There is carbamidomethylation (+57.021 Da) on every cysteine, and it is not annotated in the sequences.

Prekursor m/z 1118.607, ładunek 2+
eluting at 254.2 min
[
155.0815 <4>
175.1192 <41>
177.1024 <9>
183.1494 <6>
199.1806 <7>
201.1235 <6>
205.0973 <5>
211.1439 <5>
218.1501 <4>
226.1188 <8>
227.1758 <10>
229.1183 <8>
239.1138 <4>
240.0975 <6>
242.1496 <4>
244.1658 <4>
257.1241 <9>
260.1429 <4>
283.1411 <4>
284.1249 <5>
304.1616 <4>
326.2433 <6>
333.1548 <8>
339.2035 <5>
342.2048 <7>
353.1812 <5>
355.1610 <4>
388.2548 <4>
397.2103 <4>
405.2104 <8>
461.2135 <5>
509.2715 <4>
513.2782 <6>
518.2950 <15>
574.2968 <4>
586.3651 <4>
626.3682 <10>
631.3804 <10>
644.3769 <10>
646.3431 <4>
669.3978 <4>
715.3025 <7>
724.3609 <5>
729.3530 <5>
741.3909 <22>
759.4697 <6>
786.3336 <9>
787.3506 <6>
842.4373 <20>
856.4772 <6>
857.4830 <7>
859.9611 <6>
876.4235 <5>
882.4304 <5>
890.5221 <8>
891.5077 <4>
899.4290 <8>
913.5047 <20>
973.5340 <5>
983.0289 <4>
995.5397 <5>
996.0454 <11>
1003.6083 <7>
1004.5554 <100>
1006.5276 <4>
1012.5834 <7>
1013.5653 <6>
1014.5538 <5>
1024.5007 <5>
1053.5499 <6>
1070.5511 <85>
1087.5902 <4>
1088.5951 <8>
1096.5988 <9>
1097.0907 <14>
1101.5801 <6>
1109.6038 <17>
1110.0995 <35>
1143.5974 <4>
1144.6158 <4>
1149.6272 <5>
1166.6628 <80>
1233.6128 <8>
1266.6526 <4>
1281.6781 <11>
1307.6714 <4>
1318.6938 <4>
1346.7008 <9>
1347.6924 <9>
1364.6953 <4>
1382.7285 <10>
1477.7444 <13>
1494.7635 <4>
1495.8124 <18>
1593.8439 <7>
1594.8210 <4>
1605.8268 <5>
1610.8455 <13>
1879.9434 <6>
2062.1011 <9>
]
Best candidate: LDLAGRDLTDYLMKILTER 99%
Calculated monoisotopic mass: 2235.1933 Da
Explained intensity: 64%
Ions assigned: 1004.5554: y17++, 1070.5511: b10, 1166.6628: y9, 175.1192: y1, 1110.0995: precursor-NH3++, 741.3909: b7, 1495.8124: y12, 1109.6038: precursor-H2O++, 518.2950: y4, 1610.8455: y13, 1477.7444: b13, 996.0454: y17-NH3++, 1281.6781: y10, 227.1758: int IL, 626.3682: b6, 631.3804: y5, 1382.7285: y11, 2062.1011: b18, 1347.6924: b12 13C, 1346.7008: b12, 405.2104: y3, 229.1183: b2, 1233.6128: b11, 890.5221: y7, 1003.6083: y8, 199.1806: int IL-CO, 342.2048: b3, 1593.8439: y13-NH3, 859.9611: b15++, 1053.5499: y18-NH3++, 201.1235: a2, 759.4697: y6, 724.3609: b7-NH3, 1149.6272: y9-NH3, 1605.8268: b14, 995.5397: y17-H2O++, 304.1616: y2, 242.1496: int LAG, 260.1429: int MK

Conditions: The sample analysed here came from Homo sapiens. Cleaved with trypsin. Precursor fragmentation: HCD.